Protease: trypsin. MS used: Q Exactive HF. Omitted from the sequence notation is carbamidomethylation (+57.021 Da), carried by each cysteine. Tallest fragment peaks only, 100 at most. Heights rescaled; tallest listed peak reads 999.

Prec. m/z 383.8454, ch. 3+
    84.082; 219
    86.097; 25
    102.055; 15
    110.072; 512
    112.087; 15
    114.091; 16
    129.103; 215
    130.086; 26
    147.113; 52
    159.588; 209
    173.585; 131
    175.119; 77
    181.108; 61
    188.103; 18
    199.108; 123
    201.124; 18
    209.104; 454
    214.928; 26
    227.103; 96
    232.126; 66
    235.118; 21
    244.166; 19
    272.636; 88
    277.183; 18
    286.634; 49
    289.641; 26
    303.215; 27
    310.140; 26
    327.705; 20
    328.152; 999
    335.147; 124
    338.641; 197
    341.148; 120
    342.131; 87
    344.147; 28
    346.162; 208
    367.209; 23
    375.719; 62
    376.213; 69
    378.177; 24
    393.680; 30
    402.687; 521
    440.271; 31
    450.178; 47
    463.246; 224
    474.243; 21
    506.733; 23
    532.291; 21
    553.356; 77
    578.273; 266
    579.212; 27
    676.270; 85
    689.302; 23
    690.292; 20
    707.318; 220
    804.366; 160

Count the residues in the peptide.
Length: 9 residues.

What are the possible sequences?
HAHPEDCRK, very strong

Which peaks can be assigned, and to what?
* 84.082 = imm(K-17)
* 102.055 = imm(E)
* 110.072 = imm(H)
* 112.087 = imm(R-17)
* 129.103 = y1-18
* 130.086 = y1-17
* 147.113 = y1
* 173.585 = b3^2+
* 181.108 = a2
* 199.108 = int PE-28
* 209.104 = b2
* 227.103 = int PE
* 232.126 = y3^2+
* 235.118 = int HP
* 286.634 = b5^2+
* 289.641 = y4^2+
* 303.215 = y2
* 328.152 = b3-18
* 342.131 = int PED
* 344.147 = b6^2+
* 346.162 = b3
* 393.680 = y6-18^2+
* 402.687 = y6^2+
* 463.246 = y3
* 506.733 = y8^2+
* 578.273 = y4
* 689.302 = y5-18
* 690.292 = y5-17
* 707.318 = y5
* 804.366 = y6

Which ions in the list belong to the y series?
y1, y2, y3, y4, y5, y6 and y8.

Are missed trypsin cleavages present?
1, located after R8.